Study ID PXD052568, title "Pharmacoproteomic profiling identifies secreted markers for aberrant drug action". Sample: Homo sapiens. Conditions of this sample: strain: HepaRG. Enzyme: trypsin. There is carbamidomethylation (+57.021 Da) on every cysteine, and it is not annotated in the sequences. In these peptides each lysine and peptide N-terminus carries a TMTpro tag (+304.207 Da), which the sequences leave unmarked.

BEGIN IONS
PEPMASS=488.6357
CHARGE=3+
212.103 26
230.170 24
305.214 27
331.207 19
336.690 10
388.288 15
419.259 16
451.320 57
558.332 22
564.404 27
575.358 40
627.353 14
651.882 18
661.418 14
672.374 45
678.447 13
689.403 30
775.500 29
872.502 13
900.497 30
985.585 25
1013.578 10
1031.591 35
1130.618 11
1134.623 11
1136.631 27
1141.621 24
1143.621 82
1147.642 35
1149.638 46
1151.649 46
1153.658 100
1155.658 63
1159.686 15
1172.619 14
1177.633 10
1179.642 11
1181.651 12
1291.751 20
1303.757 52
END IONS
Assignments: y1 451.32 | y2 564.40 | y3 678.45 | y4 775.50 | b1 419.26 | b2 575.36 | b3 689.40 | b5 900.50 | b6 1013.58 | b2-NH3 558.33 | b3-NH3 672.37 | b3-NH3++ 336.69 | a5 872.50 | a6 985.59 | tag ion 305.21
Proposed sequence: NRNPNLK
Probability correct: 99%
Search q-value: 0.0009 | Protein match: Chitinase-3-like protein 1 (CHI3L1, P36222) | Position in protein: 85-91 | Organism: Homo sapiens | Neutral mass: 1462.885 Da | Stretches of unproven order: none